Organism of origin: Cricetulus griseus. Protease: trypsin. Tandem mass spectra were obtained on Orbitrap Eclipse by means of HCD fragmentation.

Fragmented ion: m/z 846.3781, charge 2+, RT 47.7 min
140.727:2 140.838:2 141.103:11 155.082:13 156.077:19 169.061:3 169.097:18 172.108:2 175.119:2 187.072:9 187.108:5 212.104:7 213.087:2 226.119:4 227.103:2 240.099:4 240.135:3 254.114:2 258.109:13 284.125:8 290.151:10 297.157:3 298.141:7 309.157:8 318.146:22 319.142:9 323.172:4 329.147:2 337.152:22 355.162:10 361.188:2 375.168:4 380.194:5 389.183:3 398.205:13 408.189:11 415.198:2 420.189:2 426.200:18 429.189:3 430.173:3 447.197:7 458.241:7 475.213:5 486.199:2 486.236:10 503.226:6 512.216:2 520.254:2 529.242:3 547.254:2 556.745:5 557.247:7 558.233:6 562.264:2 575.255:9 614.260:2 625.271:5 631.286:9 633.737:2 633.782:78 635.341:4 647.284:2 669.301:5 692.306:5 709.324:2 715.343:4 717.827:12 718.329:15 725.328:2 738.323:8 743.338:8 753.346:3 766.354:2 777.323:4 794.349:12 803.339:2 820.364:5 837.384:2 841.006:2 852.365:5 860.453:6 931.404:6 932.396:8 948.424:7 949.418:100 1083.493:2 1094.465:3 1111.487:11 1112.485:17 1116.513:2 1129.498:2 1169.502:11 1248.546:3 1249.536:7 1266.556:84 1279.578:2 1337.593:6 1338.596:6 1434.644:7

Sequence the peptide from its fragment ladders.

Precursor m/z 846.3781, charge 2+, neutral mass 1690.742 Da.

y series read C-terminus first; origin at water plus a proton (19.018):
y1 156.077: +137.059 = H
y2 319.142: +163.065 = Y
y3 447.197: +128.055 = Q
y4 575.255: +128.058 = Q
y5 738.323: +163.068 = Y
y6 852.365: +114.042 = N
y7 949.418: +97.053 = P
y8 1112.485: +163.067 = Y
y9 1169.502: +57.017 = G
y10 1266.556: +97.054 = P
y11 1337.593: +71.037 = A
y12 1434.644: +97.051 = P
Delta mass, final y ion to intact peptide (MH+): 257.10 = possibly A + W, or E + Q

b ladder, starting at 1.007 for a proton, read from the N-terminus:
b(n) 187.072: +186.065 = possibly W, or A + D, or E + G
b(n) 258.109: +71.037 = A
b(n) 355.162: +97.053 = P
b(n) 426.200: +71.038 = A
b(n) 743.338: +317.138 = possibly M + W

From these steps alone: (186.065 Da)APAPGYPNYQQYH.

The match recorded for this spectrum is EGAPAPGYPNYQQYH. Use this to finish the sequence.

186.065 Da is EG, whose residues add up to 186.064.
The whole peptide comes to 1690.738 Da, against 1690.742 measured.

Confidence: 99%
Fragment assignments: 156.077 y1 | 319.142 y2 | 447.197 y3 | 575.255 y4 | 738.323 y5 | 852.365 y6 | 949.418 y7 | 475.213 y7++ | 1112.485 y8 | 556.745 y8++ | 1169.502 y9 | 1266.556 y10 | 633.782 y10++ | 1337.593 y11 | 669.301 y11++ | 1434.644 y12 | 717.827 y12++ | 753.346 y13++ | 187.072 b2 | 258.109 b3 | 355.162 b4 | 426.200 b5 | 743.338 b8 | 429.189 y3-H2O | 430.173 y3-NH3 | 557.247 y4-H2O | 558.233 y4-NH3 | 932.396 y7-NH3 | 1249.536 y10-NH3 | 625.271 y10-NH3++ | 169.061 b2-H2O | 240.099 b3-H2O | 337.152 b4-H2O | 408.189 b5-H2O | 562.264 b7-H2O | 725.328 b8-H2O | 398.205 a5 | 715.343 a8 | 141.103 int(AP-CO) | 155.082 int(PG) | 169.097 int(AP) | 212.104 int(PN) | 226.119 int(GAP) | 240.135 int(APA) | 297.157 int(GAPA) | 318.146 int(PGY) | 323.172 int(PAPG) | 375.168 int(YPN) | 389.183 int(APGY) | 415.198 int(PGYP) | 420.189 int(YQQ) | 486.236 int(PAPGY) | 503.226 int(PNYQ) | 529.242 int(PGYPN) | 631.286 int(PNYQQ) | 692.306 int(PGYPNY) | 794.349 int(PNYQQY) | 718.329 y12++ M+1 | 1338.596 y11 M+1